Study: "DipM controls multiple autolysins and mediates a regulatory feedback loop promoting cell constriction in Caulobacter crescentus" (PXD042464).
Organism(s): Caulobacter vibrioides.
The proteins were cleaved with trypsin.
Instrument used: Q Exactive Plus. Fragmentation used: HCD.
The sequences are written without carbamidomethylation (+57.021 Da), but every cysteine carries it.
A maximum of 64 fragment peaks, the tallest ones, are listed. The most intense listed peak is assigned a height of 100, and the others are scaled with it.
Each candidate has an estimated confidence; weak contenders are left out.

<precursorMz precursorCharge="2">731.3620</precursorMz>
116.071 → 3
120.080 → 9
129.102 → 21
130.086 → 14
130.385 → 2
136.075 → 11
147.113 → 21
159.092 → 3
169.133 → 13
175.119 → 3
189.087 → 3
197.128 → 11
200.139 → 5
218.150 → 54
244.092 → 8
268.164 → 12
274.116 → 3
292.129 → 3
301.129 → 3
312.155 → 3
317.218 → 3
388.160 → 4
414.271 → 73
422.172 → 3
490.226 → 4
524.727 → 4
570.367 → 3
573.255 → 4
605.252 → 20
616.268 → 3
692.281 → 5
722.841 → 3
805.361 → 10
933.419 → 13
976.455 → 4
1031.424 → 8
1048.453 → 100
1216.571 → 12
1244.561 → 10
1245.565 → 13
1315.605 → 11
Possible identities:
* RMAMDSLQDPVAK: secure
Modified residues: none | Precursor mass error: -1.5 ppm | Matched intensity: 88% | Cleavages seen: 9 of 12 | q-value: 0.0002 | From protein: Soluble lytic murein transglycosylase SdpA (sdpA, A0A0H3C7P1) | Position in protein: 75-87 | Organism: Caulobacter vibrioides | Measured neutral mass: 1460.709 Da | Peptide ends: one end was not made by the enzyme
Identified fragments: 129.10 = y1-H2O | 130.09 = y1-NH3 | 147.11 = y1 | 169.13 = int(PV-CO) | 197.13 = int(PV) | 200.14 = y2-H2O | 218.15 = y2 | 244.09 = int(QD) | 268.16 = int(PVA) | 312.16 = int(DPV) | 317.22 = y3 | 414.27 = y4 | 490.23 = b4 | 524.73 = b9^2 | 573.26 = b10^2 | 605.25 = b5 | 692.28 = b6 | 722.84 = precursor-NH3^2 | 805.36 = b7 | 933.42 = b8 | 1031.42 = b9-NH3 | 1048.45 = b9 | 1216.57 = a11 | 1244.56 = b11 | 1245.57 = b11 M+1 | 1315.61 = b12